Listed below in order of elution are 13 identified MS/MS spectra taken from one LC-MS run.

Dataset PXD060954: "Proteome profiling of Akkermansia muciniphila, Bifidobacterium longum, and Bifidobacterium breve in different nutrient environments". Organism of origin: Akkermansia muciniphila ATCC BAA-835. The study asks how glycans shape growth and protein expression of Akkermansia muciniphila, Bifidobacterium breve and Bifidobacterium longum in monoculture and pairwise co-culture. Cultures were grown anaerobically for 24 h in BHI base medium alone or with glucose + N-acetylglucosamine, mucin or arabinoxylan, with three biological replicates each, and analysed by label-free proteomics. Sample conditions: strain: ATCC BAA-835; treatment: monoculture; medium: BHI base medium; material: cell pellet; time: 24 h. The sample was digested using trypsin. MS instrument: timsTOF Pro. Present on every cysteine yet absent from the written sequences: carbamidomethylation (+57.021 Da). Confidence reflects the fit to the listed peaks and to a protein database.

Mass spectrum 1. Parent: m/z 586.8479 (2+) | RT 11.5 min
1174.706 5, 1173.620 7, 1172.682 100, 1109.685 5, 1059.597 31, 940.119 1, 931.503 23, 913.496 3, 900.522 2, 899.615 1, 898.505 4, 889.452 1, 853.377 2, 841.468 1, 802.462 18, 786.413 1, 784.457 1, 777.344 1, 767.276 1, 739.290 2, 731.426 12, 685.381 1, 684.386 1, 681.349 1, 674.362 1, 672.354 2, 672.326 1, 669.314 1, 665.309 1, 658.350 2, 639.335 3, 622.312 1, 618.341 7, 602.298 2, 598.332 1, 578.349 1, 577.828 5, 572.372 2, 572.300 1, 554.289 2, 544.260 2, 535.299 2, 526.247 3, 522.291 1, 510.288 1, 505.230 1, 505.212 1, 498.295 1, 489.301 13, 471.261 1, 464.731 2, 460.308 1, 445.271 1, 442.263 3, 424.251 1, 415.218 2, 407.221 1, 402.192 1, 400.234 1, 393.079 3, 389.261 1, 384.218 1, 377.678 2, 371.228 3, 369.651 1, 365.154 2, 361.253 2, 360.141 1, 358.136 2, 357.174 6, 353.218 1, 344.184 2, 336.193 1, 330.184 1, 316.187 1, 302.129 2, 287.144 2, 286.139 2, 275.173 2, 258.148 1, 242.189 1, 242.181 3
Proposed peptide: LKEALETLQK
Match confidence: confident
Annotation: b2 242.189, y2 275.173, b3-H2O 353.218, b3 371.228, b7-H2O²⁺ 384.218, int. ALET 415.218, b4-H2O 424.251, b4 442.263, y4 489.301, y5 618.341, b6 684.386, y6 731.426, y7-H2O 784.457, y7 802.462, y8-H2O 913.496, y8 931.503, y9 1059.597, prec 1172.682

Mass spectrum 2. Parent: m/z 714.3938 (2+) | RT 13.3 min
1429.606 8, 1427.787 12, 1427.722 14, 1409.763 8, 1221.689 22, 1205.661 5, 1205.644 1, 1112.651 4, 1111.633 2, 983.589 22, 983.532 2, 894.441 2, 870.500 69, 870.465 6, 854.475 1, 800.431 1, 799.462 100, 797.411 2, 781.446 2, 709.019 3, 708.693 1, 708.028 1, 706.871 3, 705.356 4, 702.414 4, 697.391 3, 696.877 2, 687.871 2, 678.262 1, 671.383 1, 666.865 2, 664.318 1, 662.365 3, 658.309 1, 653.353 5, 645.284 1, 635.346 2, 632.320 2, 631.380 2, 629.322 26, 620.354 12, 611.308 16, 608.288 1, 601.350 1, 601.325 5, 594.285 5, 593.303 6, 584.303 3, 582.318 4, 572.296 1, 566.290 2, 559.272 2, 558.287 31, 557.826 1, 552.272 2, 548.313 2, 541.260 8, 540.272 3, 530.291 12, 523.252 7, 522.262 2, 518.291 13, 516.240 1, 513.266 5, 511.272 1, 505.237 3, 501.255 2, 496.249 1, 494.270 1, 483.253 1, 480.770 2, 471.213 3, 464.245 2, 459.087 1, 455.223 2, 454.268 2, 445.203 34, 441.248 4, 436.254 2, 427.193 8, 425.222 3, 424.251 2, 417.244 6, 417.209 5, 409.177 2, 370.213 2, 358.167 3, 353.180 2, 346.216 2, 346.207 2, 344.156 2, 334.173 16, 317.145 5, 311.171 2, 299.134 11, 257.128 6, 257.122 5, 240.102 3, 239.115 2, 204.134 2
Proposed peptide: STQQIAPALTAQAK
Match confidence: confident
Annotation: int. QQ 257.122, b3-H2O 299.134, b3 317.145, y3 346.207, a4 417.209, y4 417.244, b4-H2O 427.193, b4 445.203, int. PALTA 454.268, y5 518.291, a5 530.291, b5-H2O 540.272, b5-NH3 541.260, b5 558.287, int. PALTAQ 582.318, a6 601.325, b6-H2O 611.308, y12²⁺ 620.354, b6 629.322, y6 631.380, y13-NH3²⁺ 662.365, y7 702.414, y8-H2O 781.446, b8 797.411, y8 799.462, y9 870.500, y10 983.589, y11 1111.633, y12-H2O 1221.689, prec 1427.787

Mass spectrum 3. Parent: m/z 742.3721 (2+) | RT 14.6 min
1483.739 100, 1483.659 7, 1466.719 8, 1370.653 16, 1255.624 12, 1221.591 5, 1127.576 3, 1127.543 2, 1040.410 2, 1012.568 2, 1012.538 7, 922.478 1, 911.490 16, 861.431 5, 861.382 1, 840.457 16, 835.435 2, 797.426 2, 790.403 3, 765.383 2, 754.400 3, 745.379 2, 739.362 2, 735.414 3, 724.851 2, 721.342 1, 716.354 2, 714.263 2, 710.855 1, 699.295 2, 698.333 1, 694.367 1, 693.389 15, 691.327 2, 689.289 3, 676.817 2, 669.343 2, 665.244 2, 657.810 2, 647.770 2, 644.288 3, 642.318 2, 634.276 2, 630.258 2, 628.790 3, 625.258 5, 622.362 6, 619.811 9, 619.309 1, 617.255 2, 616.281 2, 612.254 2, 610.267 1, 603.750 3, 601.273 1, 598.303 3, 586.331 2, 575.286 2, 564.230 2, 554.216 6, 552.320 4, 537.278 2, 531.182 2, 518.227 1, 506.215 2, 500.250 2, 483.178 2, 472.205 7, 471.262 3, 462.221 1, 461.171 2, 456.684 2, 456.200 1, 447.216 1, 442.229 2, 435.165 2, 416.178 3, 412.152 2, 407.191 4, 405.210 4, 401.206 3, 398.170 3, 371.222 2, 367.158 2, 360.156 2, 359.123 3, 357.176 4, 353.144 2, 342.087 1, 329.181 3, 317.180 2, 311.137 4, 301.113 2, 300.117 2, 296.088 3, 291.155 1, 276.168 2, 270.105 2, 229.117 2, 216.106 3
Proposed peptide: LDQDTAFAAEFKK
Match confidence: confident
Annotation: b2 229.117, a3 329.181, b3 357.176, int. EFK 405.210, int. QDTA 416.178, b4 472.205, y11-H2O²⁺ 619.309, y11-NH3²⁺ 619.811, y5 622.362, b6 644.288, y12-H2O²⁺ 676.817, y6 693.389, y7 840.457, y8 911.490, y9 1012.538, y10 1127.576, y11 1255.624, y12 1370.653, prec 1483.739

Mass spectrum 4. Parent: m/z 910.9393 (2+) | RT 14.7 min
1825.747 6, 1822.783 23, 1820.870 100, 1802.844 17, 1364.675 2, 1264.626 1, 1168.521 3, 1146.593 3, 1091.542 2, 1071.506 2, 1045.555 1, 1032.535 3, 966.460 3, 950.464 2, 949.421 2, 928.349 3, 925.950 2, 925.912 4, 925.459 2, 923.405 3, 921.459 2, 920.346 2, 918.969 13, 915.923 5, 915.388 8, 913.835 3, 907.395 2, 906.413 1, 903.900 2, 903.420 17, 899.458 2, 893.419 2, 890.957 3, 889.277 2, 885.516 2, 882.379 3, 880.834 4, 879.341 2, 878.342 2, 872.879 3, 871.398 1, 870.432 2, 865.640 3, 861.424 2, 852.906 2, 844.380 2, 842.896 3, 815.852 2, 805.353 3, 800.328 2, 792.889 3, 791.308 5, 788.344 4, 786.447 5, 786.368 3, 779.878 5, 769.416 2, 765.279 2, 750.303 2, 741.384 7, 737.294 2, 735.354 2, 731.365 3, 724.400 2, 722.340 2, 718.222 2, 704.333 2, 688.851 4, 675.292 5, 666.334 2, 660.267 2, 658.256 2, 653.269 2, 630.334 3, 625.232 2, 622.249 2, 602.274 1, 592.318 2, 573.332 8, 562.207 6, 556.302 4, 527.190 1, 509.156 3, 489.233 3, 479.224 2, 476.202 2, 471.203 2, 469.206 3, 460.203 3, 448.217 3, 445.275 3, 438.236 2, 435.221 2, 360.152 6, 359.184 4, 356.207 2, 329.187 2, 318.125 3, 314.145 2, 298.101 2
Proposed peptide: SGTNSDINM(ox)VNVQNALK
Match confidence: fairly confident
Annotation: b4 360.152, y4 445.275, y5-NH3 556.302, b6 562.207, y5 573.332, y11²⁺ 630.334, b7-NH3 658.256, b7 675.292, y13²⁺ 731.365, y7-NH3 769.416, y14-NH3²⁺ 779.878, y7 786.447, y8 885.516, y9 1032.535, y10 1146.593, prec 1820.870

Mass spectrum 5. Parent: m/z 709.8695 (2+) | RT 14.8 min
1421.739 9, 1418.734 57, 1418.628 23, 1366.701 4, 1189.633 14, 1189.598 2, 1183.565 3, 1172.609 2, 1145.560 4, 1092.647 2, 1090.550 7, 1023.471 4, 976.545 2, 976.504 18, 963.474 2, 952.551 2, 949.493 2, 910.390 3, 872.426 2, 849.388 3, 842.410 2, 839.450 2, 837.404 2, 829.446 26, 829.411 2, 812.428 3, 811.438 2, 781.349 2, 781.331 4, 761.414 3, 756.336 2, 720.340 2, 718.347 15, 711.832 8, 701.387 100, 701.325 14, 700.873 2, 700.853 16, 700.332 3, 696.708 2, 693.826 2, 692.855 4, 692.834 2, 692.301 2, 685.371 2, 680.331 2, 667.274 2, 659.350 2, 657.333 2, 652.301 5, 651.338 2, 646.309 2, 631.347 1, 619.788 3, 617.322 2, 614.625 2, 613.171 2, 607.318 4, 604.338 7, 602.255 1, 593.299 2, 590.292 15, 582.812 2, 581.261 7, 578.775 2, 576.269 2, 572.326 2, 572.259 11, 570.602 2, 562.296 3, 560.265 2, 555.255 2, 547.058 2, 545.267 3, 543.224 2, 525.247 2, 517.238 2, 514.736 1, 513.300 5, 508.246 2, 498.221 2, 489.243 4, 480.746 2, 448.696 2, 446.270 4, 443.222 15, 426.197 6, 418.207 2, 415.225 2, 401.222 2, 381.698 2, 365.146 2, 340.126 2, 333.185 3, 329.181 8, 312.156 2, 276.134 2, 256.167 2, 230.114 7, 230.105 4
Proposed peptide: TQVNFQPGTLASR
Match confidence: confident
Annotation: b2 230.114, int. FQ 276.134, b3-NH3 312.156, b3 329.181, y3 333.185, y8²⁺ 415.225, b4-NH3 426.197, b4 443.222, y4 446.270, int. QVNF 489.243, a5 562.296, b5 590.292, y6 604.338, y12²⁺ 659.350, b6-H2O 700.332, prec-H2O²⁺ 700.873, b6-NH3 701.325, y7 701.387, b6 718.347, y8-H2O 811.438, y8-NH3 812.428, y8 829.446, b8 872.426, y9 976.504, y10 1090.550, y11-NH3 1172.609, y11 1189.633, prec 1418.734

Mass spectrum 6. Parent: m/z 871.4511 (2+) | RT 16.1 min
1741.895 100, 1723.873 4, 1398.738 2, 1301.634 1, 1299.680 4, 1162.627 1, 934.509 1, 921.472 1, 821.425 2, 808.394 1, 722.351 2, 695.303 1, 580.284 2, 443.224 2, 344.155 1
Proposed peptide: GSQAVHDLIVAYQANR
Match confidence: fairly confident
Annotation: b4 344.155, b5 443.224, b6 580.284, b7 695.303, y6 722.351, b8 808.394, y7 821.425, b9 921.472, y8 934.509, y10 1162.627, y11 1299.680, y12 1398.738, prec 1741.895

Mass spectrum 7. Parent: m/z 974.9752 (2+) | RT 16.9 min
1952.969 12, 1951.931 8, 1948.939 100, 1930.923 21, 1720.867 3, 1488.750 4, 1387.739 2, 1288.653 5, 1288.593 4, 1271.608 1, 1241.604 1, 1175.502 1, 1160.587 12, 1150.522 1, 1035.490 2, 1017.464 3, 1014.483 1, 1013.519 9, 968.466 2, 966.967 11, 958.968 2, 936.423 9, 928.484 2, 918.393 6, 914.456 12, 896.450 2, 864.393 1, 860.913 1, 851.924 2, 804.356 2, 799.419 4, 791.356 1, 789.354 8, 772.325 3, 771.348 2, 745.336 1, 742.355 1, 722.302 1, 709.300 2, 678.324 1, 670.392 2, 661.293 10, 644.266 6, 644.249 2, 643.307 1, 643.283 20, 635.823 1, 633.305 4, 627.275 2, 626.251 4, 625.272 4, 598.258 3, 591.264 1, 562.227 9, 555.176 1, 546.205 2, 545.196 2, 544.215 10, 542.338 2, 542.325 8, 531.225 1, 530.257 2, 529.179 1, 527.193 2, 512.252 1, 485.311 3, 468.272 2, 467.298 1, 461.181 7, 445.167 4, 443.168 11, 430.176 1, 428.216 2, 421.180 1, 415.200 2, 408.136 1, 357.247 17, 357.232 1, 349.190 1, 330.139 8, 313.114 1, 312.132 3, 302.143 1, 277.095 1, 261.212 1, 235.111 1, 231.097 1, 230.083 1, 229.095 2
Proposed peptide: NNTMTVQFVDEQGQPIK
Match confidence: confident
Annotation: b2 229.095, a3 302.143, b3-H2O 312.132, b3-NH3 313.114, b3 330.139, y3 357.247, b4-H2O 443.168, b4 461.181, y4-H2O 467.298, y4 485.311, y5 542.325, b5-H2O 544.215, b5-NH3 545.196, b5 562.227, a6 633.305, y11-H2O²⁺ 635.823, b6-H2O 643.283, b6-NH3 644.266, b6 661.293, y6 670.392, b7-H2O 771.348, b7-NH3 772.325, b7 789.354, y7 799.419, y15-H2O²⁺ 851.924, y8-H2O 896.450, y8 914.456, b8 936.423, y9 1013.519, b9-H2O 1017.464, b9 1035.490, b10 1150.522, y10 1160.587, y11-NH3 1271.608, y11 1288.653, y12 1387.739, y13 1488.750, y15 1720.867, prec 1948.939

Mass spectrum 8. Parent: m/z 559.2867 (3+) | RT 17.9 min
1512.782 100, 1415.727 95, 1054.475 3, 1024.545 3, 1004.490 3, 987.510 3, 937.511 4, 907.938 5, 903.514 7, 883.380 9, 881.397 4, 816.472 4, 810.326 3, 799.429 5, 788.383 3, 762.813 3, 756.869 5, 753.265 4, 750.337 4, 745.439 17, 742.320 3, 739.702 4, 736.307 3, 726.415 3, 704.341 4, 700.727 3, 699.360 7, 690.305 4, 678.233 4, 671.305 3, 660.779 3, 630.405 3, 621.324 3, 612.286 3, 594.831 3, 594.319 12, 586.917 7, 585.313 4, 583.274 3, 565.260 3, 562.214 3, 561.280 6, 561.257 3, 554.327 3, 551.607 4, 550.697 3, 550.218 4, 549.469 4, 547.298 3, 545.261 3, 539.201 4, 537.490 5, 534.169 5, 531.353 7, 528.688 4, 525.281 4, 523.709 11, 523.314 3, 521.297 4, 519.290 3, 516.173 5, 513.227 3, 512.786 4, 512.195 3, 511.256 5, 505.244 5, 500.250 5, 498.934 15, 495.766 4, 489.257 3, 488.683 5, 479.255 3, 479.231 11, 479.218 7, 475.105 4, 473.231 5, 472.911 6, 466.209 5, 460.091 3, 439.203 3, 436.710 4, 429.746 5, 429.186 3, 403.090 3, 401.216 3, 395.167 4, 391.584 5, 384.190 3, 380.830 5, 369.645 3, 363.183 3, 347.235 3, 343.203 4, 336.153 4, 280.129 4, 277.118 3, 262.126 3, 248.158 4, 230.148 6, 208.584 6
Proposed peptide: YPPMFHSADVALVTK
Match confidence: confident
Annotation: y2-H2O 230.148, y2 248.158, y3 347.235, b8²⁺ 466.209, int. PMFH 513.227, y5 531.353, y11-H2O²⁺ 585.313, y11²⁺ 594.319, y6 630.405, y13-H2O²⁺ 699.360, y7 745.439, y8 816.472, y9 903.514, y13 1415.727, y14 1512.782

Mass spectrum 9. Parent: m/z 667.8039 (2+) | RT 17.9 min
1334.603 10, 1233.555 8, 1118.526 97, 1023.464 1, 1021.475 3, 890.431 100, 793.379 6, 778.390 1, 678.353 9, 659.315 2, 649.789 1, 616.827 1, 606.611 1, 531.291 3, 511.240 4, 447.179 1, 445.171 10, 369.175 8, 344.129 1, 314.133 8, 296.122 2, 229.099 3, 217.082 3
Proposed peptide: TDPMPDFNLER
Match confidence: confident
Annotation: b2 217.082, int. PM 229.099, b3-H2O 296.122, b3 314.133, int. DPM 344.129, b4 445.171, y8²⁺ 511.240, y4 531.291, y5 678.353, y6 793.379, y7 890.431, y8 1021.475, y9 1118.526, y10 1233.555, prec 1334.603

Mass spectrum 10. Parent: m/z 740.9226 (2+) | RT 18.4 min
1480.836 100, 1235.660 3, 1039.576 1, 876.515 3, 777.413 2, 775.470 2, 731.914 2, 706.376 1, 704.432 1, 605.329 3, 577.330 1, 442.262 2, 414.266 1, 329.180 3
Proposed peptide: KAELYTAPTFLVK
Match confidence: confident
Annotation: b3 329.180, b4 442.262, a5 577.330, b5 605.329, y6 704.432, b6 706.376, prec-H2O²⁺ 731.914, y7 775.470, b7 777.413, y8 876.515, y9 1039.576, b11 1235.660, prec 1480.836

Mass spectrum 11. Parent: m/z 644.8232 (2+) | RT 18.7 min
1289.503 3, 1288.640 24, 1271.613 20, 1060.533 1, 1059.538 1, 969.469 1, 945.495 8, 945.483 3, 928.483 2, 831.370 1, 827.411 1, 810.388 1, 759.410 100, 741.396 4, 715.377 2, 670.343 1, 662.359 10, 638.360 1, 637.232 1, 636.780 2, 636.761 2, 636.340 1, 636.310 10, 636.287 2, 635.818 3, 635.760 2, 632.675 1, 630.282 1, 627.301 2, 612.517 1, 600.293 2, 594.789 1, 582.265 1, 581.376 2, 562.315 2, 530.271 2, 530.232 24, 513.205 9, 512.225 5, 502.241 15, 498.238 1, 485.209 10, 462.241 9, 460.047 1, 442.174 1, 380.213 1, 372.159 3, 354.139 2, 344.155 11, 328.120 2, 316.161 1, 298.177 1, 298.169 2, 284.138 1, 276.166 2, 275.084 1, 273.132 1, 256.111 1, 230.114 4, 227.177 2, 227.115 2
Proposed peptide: TGANWPTVWTR
Match confidence: confident
Annotation: b3 230.114, y2 276.166, int. WP 284.138, int. PTV 298.177, a4 316.161, b4 344.155, y6²⁺ 380.213, y3 462.241, a5 502.241, b5-H2O 512.225, b5-NH3 513.205, b5 530.232, y8²⁺ 530.271, b6 627.301, prec-H2O²⁺ 635.818, prec-NH3²⁺ 636.310, y5 662.359, y6-H2O 741.396, y6 759.410, b8-NH3 810.388, b8 827.411, y7-NH3 928.483, y7 945.495, y8 1059.538, y8 isotope 1060.533, prec 1288.640

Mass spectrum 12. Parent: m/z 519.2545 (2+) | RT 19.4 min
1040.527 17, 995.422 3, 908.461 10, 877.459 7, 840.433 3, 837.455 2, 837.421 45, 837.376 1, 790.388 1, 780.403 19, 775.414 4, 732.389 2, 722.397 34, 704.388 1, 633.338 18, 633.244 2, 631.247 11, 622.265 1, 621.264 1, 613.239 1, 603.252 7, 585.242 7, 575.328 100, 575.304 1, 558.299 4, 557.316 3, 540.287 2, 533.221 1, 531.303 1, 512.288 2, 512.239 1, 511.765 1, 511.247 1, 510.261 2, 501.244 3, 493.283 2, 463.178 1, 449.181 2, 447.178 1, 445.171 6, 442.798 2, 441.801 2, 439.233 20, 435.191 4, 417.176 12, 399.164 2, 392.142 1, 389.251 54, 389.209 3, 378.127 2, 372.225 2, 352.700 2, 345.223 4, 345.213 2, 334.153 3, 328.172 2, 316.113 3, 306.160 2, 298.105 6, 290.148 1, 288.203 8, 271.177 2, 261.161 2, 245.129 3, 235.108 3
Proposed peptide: EADFWTLR
Match confidence: confident
Annotation: y2-NH3 271.177, y2 288.203, b3-H2O 298.105, int. FW-CO 306.160, b3 316.113, int. FW 334.153, y5-H2O²⁺ 352.700, y3-NH3 372.225, y3 389.251, b4-H2O 445.171, int. DFW 449.181, b4 463.178, y4-H2O 557.316, y4-NH3 558.299, y4 575.328, b5-H2O 631.247, y5-H2O 704.388, y5 722.397, y6 837.421, y7 908.461

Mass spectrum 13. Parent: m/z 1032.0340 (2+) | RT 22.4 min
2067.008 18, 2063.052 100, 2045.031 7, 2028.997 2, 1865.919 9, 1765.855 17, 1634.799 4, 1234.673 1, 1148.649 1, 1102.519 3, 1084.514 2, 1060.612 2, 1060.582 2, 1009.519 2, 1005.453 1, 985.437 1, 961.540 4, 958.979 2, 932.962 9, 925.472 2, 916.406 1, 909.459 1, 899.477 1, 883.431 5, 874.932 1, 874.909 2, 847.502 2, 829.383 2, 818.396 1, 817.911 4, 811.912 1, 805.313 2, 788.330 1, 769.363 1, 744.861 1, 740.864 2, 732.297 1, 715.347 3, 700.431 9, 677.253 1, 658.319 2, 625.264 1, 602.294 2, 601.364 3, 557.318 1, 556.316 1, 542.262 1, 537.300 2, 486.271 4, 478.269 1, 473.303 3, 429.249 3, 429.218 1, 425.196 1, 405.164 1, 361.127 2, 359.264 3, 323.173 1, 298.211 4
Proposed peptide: VVVMGNGGDSSVGGFVQNLVK
Match confidence: confident
Annotation: b3 298.211, y3 359.264, b4 429.249, y4 473.303, b5 486.271, y5 601.364, y6 700.431, y17²⁺ 817.911, b9 829.383, y7 847.502, y18-NH3²⁺ 874.909, y18²⁺ 883.431, b10 916.406, y19²⁺ 932.962, y9 961.540, b11-H2O 985.437, y10 1060.612, b12-H2O 1084.514, b12 1102.519, y12 1234.673, y17 1634.799, y18 1765.855, prec 2063.052